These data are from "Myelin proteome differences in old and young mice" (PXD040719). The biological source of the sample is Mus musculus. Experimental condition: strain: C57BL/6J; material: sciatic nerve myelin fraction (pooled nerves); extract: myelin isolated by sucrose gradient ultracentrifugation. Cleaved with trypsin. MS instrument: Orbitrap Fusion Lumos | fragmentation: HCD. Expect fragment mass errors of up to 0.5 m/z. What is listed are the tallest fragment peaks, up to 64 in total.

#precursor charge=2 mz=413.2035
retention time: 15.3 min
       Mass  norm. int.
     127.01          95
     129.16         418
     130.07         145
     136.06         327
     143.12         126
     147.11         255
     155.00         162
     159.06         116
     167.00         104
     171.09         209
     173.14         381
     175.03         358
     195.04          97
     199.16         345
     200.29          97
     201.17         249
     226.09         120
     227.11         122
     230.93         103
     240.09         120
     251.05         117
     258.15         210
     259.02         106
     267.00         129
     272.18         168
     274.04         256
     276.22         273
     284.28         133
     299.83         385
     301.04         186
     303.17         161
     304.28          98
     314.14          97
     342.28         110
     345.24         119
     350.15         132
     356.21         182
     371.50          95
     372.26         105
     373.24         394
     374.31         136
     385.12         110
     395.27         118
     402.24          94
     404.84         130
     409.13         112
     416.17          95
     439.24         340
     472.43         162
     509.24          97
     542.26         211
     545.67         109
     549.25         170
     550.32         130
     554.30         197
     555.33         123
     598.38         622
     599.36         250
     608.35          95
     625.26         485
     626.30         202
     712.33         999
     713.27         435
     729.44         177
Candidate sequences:
1. LSADYEK | 0.95
Modified residues: none
Molecular formula: C36H56N8O14
Error: +1.0 ppm
Intensity explained: 38%
Backbone bonds with an ion: 6 of 6
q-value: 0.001
Annotation: 147.11 (y1 +K) | 276.22 (y2 +E) | 439.24 (y3 +Y) | 554.30 (y4 +D) | 625.26 (y5 +A) | 712.33 (y6 +S) | 201.17 (b2 +LS) | 272.18 (b3 +A) | 129.16 (y1-H2O) | 258.15 (y2-H2O) | 173.14 (a2) | 136.06 (immonium Y) | 626.30 (y5 iso1) | 713.27 (y6 iso1)